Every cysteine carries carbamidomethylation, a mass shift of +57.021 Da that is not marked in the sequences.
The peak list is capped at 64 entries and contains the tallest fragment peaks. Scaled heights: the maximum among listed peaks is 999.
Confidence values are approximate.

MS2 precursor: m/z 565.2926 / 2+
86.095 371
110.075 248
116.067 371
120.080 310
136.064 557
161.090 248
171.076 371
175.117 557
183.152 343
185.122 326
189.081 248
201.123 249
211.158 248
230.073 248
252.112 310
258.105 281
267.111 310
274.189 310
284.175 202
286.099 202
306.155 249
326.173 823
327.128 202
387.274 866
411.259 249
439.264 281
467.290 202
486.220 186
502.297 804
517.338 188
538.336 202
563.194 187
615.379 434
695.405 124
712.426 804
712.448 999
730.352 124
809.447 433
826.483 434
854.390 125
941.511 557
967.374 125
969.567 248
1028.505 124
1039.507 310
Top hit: TSDNPIDLVR, probability 0.99
Chemical formula: C47H80N14O18
Calculated mass: 1128.5775 Da
Intensity explained: 48%
Measured neutral mass: 1128.571 Da
Fragment matches: 86.10 L/I immonium | 161.09 a2 | 171.08 b2-H2O | 175.12 y1 | 274.19 y2 | 286.10 b3-H2O | 326.17 int PID | 327.13 int DNP | 387.27 y3 | 502.30 y4 | 615.38 y5 | 695.41 y6-NH3 | 712.43 y6 | 809.45 y7-NH3 | 826.48 y7 | 941.51 y8

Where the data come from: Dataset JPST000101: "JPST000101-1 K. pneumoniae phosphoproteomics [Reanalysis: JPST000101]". Sampled organism(s): Klebsiella pneumoniae. Sample details: extract: phosphopeptide enrichment. Digestion of the proteins employed trypsin. The mass spectrometer was TripleTOF 5600.